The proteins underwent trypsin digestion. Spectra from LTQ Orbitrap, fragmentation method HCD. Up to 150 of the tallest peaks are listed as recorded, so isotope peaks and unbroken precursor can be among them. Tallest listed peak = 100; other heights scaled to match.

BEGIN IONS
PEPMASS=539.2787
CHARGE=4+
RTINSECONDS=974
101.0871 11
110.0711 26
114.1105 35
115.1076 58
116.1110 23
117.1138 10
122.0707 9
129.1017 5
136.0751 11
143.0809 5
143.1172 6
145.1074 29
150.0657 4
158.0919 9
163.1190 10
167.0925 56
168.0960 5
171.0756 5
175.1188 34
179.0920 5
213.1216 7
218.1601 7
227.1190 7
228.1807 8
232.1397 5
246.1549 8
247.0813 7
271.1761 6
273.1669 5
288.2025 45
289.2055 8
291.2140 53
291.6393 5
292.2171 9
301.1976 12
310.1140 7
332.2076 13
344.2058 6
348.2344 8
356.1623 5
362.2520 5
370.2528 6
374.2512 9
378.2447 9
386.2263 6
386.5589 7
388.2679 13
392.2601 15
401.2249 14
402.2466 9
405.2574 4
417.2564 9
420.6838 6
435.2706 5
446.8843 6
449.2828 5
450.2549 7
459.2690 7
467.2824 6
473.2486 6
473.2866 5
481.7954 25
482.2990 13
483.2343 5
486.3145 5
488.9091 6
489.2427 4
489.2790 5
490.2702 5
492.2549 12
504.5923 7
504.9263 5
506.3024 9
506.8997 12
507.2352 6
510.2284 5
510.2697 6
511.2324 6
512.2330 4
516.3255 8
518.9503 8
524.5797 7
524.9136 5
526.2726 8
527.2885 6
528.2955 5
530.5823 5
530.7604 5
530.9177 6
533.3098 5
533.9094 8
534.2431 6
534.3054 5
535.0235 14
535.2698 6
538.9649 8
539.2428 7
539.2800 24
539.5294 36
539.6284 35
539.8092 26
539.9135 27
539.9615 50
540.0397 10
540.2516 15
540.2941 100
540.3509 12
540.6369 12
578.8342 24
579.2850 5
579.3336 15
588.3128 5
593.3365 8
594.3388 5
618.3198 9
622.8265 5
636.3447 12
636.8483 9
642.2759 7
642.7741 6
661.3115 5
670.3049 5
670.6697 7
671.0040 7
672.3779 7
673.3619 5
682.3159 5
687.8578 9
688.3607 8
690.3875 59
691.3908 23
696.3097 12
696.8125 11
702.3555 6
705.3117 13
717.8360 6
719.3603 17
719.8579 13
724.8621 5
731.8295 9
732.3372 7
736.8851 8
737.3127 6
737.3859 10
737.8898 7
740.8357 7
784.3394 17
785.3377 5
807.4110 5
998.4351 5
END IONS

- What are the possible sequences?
  1. (itraq4)-TYTC(cam)NVDH(cam)K(itraq4)PSNTK(itraq4)	fairly confident, 90%

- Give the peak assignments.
  y5 at 690.3875; tag reporter at 115.1076; y1 at 291.2140; precursor⁴⁺+i at 539.5294; tag reporter at 114.1105; intact tag at 145.1074; H immonium at 110.0711; y6²⁺ at 481.7954; precursor⁴⁺ at 539.2800; y7²⁺ at 578.8342; tag reporter at 116.1110; y5+i at 691.3908; b5 at 784.3394; y7²⁺+i at 579.3336; y2 at 392.2601; precursor-NH3⁴⁺ at 535.0235; y6²⁺+i at 482.2990; b3-H2O at 492.2549; y8²⁺ at 636.3447; Y immonium at 136.0751; tag reporter at 117.1138; y2-H2O at 374.2512; y1+i at 292.2171; y3 at 506.3024; y8²⁺+i at 636.8483; y4 at 593.3365; b1 at 246.1549; y7³⁺+i at 386.5589; a1 at 218.1601; y5-H2O at 672.3779; b9³⁺ at 488.9091; precursor-NH3⁴⁺+i at 535.2698; y7³⁺ at 386.2263; b3 at 510.2697; y5-NH3 at 673.3619; y4+i at 594.3388; b5+i at 785.3377; b4 at 670.3049; y3-NH3 at 489.2790; b7 at 998.4351; y6-NH3²⁺ at 473.2866; b9³⁺+i at 489.2427

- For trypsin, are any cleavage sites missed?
  None.

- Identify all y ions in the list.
  y1, y2, y3, y4, y5, y6, y7 and y8.

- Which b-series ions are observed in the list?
  b1, b3, b4, b5, b7 and b9.

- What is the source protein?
  Immunoglobulin heavy constant gamma 2 (IGHG2, P01859), residues 80 to 93; the same sequence is also encoded elsewhere (other genes: 1).